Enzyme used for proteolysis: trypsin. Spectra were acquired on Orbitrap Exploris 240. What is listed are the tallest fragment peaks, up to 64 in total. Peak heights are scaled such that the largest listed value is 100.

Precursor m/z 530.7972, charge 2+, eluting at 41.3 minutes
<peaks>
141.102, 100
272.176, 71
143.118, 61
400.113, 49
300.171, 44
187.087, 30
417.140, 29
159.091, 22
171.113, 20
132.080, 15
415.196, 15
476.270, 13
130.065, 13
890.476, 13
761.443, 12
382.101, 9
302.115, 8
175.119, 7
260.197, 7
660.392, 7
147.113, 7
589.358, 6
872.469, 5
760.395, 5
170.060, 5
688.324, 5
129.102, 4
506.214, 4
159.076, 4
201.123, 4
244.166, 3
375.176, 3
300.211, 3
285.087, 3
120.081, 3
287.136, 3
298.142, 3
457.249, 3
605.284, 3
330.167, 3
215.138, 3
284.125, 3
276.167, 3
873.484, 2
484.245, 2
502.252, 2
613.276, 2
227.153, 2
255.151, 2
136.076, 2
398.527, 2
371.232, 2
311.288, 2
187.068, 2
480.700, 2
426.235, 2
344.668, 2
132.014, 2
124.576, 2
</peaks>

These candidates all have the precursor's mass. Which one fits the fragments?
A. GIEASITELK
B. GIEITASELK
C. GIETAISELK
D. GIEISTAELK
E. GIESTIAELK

C, peptide GIETAISELK.

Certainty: 99%
Labelled peaks: 129.102 y1-H2O, 143.118 a2, 147.113 y1, 171.113 b2, 260.197 y2, 330.167 ISE internal, 371.232 y3-H2O, 476.270 y4, 589.358 y5, 660.392 y6, 761.443 y7, 872.469 y8-H2O, 890.476 y8